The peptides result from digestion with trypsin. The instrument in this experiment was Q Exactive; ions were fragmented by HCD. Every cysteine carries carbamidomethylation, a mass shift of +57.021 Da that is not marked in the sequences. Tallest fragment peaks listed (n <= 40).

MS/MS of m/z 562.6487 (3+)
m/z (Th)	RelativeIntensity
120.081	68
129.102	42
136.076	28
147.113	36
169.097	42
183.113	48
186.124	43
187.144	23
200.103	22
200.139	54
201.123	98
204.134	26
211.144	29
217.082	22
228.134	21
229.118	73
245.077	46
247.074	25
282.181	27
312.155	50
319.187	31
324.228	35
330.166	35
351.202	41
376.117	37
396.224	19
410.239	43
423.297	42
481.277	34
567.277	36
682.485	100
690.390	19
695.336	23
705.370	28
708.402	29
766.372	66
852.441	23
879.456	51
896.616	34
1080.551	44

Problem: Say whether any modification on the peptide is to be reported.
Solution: None to report.

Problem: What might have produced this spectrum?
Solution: QVPAIQAVIAQSEFGK
Posterior probability: 99%
Competing matches: none

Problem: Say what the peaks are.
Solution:
ion	m/z
immonium F	120.08
y7	766.37
a2	200.14
y8	879.46
PAIQ internal	410.24
y2-H2O	186.12
y1-H2O	129.10
y3	351.20
y5	567.28
y1	147.11
PAIQA internal	481.28
b7	708.40
PAI internal	282.18
y2	204.13
y6	695.34
b2	228.13
b7-H2O	690.39
b4	396.22
Apparently also in the isolation window: MDEMVDLFCELRK, 3+, precursor 562.60. Ions: b2 247.07, b3 376.12, y5 705.37, y6 852.44, y8 1080.55